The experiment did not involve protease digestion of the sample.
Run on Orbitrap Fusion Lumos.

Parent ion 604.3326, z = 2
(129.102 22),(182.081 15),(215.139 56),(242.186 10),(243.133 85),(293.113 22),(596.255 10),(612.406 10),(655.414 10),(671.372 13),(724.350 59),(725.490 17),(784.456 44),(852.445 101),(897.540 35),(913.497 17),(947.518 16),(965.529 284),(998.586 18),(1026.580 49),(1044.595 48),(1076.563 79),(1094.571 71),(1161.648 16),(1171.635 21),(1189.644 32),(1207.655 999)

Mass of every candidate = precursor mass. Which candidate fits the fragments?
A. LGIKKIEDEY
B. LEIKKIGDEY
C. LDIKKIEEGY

Choice B, LEIKKIGDEY. b and y ions with a match: 4 for A, 11 for B and 3 for C.

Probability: 0.99
Annotated peaks: 182.08 is y1; 215.14 is a2; 242.19 is IK internal; 243.13 is b2; 293.11 is y2-H2O; 596.26 is y5; 612.41 is b5; 724.35 is y6; 725.49 is b6; 852.45 is y7; 897.54 is b8; 947.52 is y8-H2O; 965.53 is y8; 998.59 is a9; 1026.58 is b9; 1076.56 is y9-H2O; 1094.57 is y9; 1207.66 is p